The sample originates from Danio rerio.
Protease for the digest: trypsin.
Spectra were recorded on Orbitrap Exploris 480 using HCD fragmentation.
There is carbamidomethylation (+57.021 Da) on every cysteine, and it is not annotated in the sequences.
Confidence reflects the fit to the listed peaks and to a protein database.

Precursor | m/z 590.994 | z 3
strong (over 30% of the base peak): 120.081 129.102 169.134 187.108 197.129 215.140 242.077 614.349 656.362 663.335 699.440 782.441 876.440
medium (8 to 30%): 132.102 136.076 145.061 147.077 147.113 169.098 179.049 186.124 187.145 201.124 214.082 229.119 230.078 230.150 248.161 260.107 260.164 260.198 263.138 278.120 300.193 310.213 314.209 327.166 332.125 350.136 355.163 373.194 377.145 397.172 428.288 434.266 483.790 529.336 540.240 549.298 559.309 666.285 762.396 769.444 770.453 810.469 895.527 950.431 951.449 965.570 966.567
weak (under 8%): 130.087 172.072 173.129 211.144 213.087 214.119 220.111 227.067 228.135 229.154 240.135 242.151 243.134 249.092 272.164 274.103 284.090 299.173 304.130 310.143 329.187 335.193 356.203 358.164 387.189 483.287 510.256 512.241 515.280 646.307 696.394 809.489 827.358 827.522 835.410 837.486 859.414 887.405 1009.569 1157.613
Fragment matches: 129.10 -> y(1)-H2O, 130.09 -> y(1)-NH3, 145.06 -> b(2), 147.11 -> y(1), 230.15 -> y(2)-H2O, 248.16 -> y(2), 274.10 -> b(3), 299.17 -> AIN internal, 356.20 -> b(7)(2+), 373.19 -> y(7)-NH3(2+), 387.19 -> b(4), 434.27 -> y(4), 515.28 -> b(5), 549.30 -> y(5), 614.35 -> b(6), 646.31 -> y(6)-NH3, 663.34 -> y(6), 762.40 -> y(7), 782.44 -> b(8), 859.41 -> y(8)-NH3, 876.44 -> y(8), 895.53 -> b(9), 1009.57 -> b(10), 1157.61 -> y(11)
Putative IDs:
1. SGELKVPAINVNDSVTK, probability 0.99
Modified residues: none | Calculated mass: 1769.9523 Da | Cleavages seen: 14 of 16 | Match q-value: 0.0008 | Species: Danio rerio